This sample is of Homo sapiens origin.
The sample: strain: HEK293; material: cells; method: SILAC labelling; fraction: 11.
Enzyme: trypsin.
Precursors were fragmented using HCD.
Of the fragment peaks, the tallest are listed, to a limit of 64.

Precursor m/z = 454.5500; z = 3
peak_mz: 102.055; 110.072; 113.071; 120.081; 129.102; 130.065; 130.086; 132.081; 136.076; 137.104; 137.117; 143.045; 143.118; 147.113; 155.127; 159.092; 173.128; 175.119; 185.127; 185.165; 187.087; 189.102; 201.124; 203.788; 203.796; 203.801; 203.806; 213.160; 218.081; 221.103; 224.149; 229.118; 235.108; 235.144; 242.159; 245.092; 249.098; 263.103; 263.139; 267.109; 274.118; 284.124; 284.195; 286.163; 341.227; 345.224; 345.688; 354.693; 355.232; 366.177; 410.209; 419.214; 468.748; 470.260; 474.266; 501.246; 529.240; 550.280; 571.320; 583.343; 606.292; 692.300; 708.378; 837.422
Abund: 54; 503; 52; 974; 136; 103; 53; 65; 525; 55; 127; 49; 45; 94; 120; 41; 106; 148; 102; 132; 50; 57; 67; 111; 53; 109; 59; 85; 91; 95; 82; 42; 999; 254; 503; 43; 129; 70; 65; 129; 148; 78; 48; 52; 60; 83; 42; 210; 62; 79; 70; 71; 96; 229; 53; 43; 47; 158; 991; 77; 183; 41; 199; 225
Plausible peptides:
- N[Deamidated]FYVEHPEVAR [probable, 90%]
Elemental formula: C62H88N16O19
Precursor error: -9.5 ppm
Bond coverage: 8 of 10
Protein: Probable ATP-dependent RNA helicase DDX17 (DDX17, Q92841)
Location: 133-143
Species: Homo sapiens
Neutral mass: 1360.628 Da
Residues the ladder does not order: N1-F2, V9-A10
Fragment annotation: {"175.12": "y1", "345.22": "y3", "474.27": "y4", "571.32": "y5", "286.16": "y5^2", "708.38": "y6", "354.69": "y6^2", "837.42": "y7", "419.21": "y7^2", "468.75": "y8^2", "550.28": "y9^2", "263.10": "b2", "345.69": "y6-18^2", "410.21": "y7-18^2", "245.09": "b2-18", "235.11": "a2", "201.12": "internal VE-28", "229.12": "internal VE", "235.14": "internal YV-28", "249.10": "internal EH-18", "263.14": "internal YV", "267.11": "internal EH", "366.18": "internal VEH", "529.24": "internal YVEH", "102.06": "imm(E)", "110.07": "imm(H)", "120.08": "imm(F)", "136.08": "imm(Y)"}